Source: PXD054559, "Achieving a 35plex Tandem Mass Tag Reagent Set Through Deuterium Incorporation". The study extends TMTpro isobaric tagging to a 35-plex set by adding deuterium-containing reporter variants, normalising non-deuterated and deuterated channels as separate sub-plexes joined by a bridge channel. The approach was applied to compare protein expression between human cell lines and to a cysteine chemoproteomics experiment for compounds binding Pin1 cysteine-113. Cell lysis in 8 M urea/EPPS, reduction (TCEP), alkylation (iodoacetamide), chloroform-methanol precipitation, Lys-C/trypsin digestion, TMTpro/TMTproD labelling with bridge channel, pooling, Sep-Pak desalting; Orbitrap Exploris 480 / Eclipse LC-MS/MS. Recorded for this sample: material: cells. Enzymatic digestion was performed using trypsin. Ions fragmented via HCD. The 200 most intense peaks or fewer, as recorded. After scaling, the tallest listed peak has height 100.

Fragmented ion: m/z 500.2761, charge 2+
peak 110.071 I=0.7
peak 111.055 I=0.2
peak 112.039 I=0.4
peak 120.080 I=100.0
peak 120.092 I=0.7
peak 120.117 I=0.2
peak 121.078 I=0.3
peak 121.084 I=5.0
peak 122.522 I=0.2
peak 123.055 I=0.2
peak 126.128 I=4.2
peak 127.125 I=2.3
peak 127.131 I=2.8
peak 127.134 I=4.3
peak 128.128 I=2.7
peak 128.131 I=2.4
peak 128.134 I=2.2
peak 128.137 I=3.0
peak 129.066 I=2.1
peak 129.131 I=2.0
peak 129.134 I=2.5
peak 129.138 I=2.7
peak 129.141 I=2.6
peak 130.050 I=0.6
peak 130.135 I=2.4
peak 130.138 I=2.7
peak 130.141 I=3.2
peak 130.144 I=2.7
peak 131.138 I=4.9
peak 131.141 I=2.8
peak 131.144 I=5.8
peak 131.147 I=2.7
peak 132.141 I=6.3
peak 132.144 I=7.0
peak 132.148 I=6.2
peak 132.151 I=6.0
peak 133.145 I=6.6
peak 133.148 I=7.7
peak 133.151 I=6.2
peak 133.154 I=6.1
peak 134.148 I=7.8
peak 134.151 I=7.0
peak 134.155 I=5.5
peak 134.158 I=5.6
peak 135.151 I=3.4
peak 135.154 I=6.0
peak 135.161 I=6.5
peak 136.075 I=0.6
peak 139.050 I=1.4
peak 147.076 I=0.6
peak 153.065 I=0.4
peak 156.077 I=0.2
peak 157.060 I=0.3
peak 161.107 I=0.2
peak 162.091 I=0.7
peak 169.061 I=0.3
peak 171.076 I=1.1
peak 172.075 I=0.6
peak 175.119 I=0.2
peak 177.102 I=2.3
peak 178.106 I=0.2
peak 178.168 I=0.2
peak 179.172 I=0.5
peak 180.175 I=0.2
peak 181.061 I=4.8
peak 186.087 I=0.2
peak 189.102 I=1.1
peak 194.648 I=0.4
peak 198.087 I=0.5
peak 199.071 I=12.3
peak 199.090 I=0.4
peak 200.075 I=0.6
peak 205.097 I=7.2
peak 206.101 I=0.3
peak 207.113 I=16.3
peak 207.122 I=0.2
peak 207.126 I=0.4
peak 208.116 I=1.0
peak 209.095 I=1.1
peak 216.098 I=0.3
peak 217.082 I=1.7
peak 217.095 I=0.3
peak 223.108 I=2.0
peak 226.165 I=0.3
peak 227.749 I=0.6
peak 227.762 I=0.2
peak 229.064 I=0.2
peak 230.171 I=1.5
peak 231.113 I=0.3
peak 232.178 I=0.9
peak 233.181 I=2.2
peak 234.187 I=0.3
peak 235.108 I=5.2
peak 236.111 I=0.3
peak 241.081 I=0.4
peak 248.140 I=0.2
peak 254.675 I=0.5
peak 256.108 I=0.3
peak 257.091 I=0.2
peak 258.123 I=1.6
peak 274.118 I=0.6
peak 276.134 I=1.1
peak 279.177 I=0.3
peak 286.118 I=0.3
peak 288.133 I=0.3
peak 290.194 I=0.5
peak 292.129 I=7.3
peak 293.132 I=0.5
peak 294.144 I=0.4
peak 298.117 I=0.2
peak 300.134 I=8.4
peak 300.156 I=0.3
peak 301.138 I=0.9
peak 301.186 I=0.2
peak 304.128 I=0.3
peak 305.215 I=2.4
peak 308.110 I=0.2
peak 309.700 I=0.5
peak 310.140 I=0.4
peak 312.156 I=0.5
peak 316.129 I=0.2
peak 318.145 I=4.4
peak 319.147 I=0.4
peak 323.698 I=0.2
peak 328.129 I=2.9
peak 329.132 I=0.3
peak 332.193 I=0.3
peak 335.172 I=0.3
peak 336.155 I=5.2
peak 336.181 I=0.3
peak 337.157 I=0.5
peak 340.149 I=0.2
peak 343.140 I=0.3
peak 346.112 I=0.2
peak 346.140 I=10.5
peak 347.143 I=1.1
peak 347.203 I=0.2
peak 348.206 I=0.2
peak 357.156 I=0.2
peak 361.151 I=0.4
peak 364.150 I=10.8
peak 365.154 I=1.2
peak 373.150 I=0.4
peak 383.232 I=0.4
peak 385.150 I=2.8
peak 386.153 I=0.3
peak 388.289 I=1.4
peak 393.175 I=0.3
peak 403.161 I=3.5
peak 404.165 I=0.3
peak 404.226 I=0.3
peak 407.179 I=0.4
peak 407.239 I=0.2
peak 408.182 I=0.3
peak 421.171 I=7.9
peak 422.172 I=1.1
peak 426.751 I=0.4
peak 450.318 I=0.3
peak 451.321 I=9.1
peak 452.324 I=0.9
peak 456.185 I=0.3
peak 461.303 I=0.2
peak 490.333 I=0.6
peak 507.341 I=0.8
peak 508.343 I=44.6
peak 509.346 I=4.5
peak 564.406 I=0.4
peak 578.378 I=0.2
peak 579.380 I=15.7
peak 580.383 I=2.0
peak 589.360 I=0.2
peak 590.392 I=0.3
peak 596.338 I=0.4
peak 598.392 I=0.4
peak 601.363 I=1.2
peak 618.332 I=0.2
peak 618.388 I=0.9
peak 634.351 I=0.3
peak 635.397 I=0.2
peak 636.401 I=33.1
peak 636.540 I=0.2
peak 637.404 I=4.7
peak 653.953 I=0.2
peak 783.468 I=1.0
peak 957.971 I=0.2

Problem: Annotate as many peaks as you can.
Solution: imm. F (120.080); y_2 (508.343); y_4 (636.401); int. SF-CO (207.113); y_3 (579.380); b_2-H2O (199.071); b_3 (364.150); b_3-H2O (346.140); y_1 (451.321); b_4 (421.171); reporter ion (134.148); reporter ion (133.148); int. SFG (292.129); int. FG (205.097); reporter ion (132.144); reporter ion (134.151); reporter ion (133.145); reporter ion (135.161); reporter ion (132.141); reporter ion (132.148); reporter ion (133.151); reporter ion (133.154); reporter ion (132.151); reporter ion (135.154); reporter ion (131.144); reporter ion (134.158); reporter ion (134.155); a_3 (336.155); int. SF (235.108); reporter ion (131.138); y_4 isotope (637.404); y_2 isotope (509.346); reporter ion (127.134); reporter ion (126.128); b_4-H2O (403.161); reporter ion (135.151); reporter ion (130.141); reporter ion (128.137); reporter ion (131.141); reporter ion (127.131); reporter ion (130.144); reporter ion (130.138); reporter ion (131.147); reporter ion (128.128); reporter ion (129.138); reporter ion (129.141); reporter ion (129.134); reporter ion (130.135); reporter ion (128.131); intact tag (305.215); reporter ion (127.125); int. FG-CO (177.102); reporter ion (128.134); int. GA (129.066); y_3 isotope (580.383); reporter ion (129.131); b_2 (217.082); b_3 isotope (365.154); int. FGA (276.134); b_3-H2O isotope (347.143); b_4 isotope (422.172); y_5 (783.468); int. SF-CO isotope (208.116); y_1 isotope (452.324); y_4-H2O (618.388); int. SFG-H2O (274.118); y_2-H2O (490.333); b_2-H2O isotope (200.075); a_3 isotope (337.157); int. SFG isotope (293.132); y_6-H2O^2 (426.751); int. FG isotope (206.101); b_4-H2O isotope (404.165); int. SF isotope (236.111); a_4 (393.175); int. GAG (186.087); int. FG-CO isotope (178.106)

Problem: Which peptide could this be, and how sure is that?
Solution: [Acetyl]-SSFGAGK[TMTpro]
Posterior probability: 99%